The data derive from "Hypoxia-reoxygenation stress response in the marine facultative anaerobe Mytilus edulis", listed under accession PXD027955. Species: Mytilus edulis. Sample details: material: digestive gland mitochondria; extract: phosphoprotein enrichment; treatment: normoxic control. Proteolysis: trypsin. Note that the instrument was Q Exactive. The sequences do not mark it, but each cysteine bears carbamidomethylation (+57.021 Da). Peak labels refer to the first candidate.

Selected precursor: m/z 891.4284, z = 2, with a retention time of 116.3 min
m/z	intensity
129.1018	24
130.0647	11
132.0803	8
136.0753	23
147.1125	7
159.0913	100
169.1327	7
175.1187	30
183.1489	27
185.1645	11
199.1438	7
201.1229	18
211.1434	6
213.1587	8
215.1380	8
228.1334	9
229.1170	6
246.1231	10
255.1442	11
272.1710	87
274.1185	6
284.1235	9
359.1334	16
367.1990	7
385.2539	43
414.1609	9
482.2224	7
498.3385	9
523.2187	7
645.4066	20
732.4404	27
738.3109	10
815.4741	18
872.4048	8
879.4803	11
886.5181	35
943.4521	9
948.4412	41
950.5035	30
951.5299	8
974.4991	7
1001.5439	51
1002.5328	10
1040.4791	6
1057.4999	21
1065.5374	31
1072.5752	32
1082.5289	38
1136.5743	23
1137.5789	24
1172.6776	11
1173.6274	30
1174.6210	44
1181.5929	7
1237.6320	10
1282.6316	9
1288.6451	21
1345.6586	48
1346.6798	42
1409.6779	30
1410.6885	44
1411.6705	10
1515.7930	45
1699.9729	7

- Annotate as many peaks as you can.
  y1 +R at 175.1187, y2 +P at 272.1710, y3 +I at 385.2539, y4 +I at 498.3385, y5 +F at 645.4066, y6 +S at 732.4404, y7 +M[Oxidation] at 879.4803, y8 +A at 950.5035, y9 +D at 1065.5374, y10 +A at 1136.5743, y11 +T at 1237.6320, y13 +GD at 1409.6779, y2-NH3 at 255.1442, y7-CH4SO at 815.4741, y8-CH4SO at 886.5181, y9-CH4SO at 1001.5439, y10-CH4SO at 1072.5752, y11-CH4SO at 1173.6274, y12-CH4SO at 1288.6451, WGD internal at 359.1334, imm(W) at 159.0913, y10 M+1 at 1137.5789, y11-CH4SO M+1 at 1174.6210, y13 M+1 at 1410.6885

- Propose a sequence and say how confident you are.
  VSWGDTADAM[Oxidation]SFIIPR
Estimated probability: 0.99

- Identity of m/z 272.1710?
  m/z 272.1710, ion y2, the last 2 residues (PR), charge 1+.

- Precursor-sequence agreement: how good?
  With a calculated m/z of 891.4300, the error comes to -1.8 ppm.

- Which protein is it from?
  Gamma-secretase subunit PEN-2 (MEDL_50273, A0A8S3TW81), residues 465 to 480.